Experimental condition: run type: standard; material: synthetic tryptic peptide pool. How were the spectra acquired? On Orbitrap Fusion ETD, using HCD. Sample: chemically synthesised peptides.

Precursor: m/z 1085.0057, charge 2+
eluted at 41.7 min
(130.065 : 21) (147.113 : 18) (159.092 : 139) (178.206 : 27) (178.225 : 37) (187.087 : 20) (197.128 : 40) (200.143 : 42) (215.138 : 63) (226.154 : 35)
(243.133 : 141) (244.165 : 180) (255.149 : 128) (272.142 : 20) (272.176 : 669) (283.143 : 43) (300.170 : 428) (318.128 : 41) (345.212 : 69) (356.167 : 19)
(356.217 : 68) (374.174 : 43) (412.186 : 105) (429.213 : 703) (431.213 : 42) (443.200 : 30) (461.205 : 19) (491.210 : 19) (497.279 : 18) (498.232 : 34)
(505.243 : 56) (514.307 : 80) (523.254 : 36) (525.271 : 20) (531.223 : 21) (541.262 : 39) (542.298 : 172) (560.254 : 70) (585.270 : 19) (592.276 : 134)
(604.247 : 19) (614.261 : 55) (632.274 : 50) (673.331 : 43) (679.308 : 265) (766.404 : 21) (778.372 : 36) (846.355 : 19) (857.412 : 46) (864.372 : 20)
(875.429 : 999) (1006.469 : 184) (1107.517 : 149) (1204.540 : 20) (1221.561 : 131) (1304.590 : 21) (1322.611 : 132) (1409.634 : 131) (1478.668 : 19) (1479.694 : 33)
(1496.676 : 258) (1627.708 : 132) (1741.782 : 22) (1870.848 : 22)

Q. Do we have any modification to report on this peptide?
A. Yes. The peptide carries the following: carbamidomethylation on C16.

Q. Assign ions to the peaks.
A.
147.113,y1 +K
244.165,y2 +P
345.212,y3 +T
505.243,y4 +C[Carbamidomethyl]
592.276,y5 +S
679.308,y6 +S
778.372,y7 +V
875.429,y8 +P
1006.469,y9 +M
1107.517,y10 +T
1221.561,y11 +N
1322.611,y12 +T
1409.634,y13 +S
1496.676,y14 +S
1627.708,y15 +M
300.170,b2 +WI
429.213,b3 +E
542.298,b4 +I
673.331,b5 +M
226.154,y2-H2O
857.412,y8-H2O
1204.540,y11-NH3
1304.590,y12-H2O
1478.668,y14-H2O
272.176,a2
514.307,a4
197.128,PV internal
215.138,IE-CO internal
243.133,IE internal
356.167,EIM-H2O internal
356.217,IEI internal
374.174,EIM internal
461.205,EIMS internal
531.223,PVSSC[Carbamidomethyl] internal
632.274,PVSSC[Carbamidomethyl]T internal
159.092,Imm-W
1479.694,y14-H2O isotope

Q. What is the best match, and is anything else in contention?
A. WIEIMSSTNTMPVSSC[Carbamidomethyl]TPK (0.99)

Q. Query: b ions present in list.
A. b2, b3, b4 and b5.

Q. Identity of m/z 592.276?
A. That's y5 at m/z 592.276, in other words the last 5 residues (SCTPK), charge 1+.

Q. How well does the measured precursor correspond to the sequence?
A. The error is +0.8 ppm relative to the theoretical m/z of 1085.0049.

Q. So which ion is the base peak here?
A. What appears at m/z 875.429 is y8, namely the last 8 residues (PVSSCTPK), charge 1+.